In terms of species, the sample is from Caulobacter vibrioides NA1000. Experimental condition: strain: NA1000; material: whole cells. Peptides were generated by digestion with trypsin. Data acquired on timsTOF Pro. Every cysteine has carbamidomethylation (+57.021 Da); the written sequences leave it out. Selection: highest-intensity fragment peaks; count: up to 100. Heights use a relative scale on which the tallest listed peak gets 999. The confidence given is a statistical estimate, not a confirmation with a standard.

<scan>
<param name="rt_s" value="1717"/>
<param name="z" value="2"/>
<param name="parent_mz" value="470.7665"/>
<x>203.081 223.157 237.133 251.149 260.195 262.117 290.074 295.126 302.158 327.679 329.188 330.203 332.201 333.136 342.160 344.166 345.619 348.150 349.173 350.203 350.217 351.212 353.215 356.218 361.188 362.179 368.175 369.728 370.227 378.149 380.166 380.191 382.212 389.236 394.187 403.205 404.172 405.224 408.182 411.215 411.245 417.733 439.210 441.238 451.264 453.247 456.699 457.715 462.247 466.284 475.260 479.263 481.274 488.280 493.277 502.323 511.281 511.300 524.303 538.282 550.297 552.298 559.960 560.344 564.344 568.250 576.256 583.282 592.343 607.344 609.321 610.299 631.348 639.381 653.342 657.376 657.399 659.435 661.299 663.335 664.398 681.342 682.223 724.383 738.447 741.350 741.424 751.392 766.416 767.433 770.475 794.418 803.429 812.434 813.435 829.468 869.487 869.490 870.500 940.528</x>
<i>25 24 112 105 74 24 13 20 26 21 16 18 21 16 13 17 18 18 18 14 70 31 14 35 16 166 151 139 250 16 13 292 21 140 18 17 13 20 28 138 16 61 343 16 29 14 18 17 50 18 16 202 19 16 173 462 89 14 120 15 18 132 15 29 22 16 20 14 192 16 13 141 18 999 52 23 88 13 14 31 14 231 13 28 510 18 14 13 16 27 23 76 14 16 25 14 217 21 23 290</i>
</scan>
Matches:
#1 AMVHIELK	99%
Calculated mass: 939.5212 Da
Precursor error: -2.9 ppm
Share of listed intensity explained: 71%
Species: Caulobacter vibrioides
Measured neutral mass: 939.518 Da
Order taken from the database: none
Ions assigned: 639.38 is y5; 738.45 is y6; 502.32 is y4; 439.21 is b4; 380.19 is HIE internal; 940.53 is precursor; 681.34 is b6; 479.26 is VHIE internal; 493.28 is HIEL internal; 362.18 is HIE-H2O internal; 368.18 is MVH internal; 389.24 is y3; 369.73 is y6^2+; 411.22 is a4; 552.30 is b5; 524.30 is a5; 237.13 is VH internal; 251.15 is HI internal; 794.42 is b7; 260.20 is y2; 350.22 is VHI internal; 653.34 is a6; 462.25 is precursor-NH3^2+; 356.22 is IEL internal; 663.34 is b6-H2O; 302.16 is b3; 203.08 is b2; 223.16 is HI-CO internal; 870.50 is y7 isotope; 869.49 is y7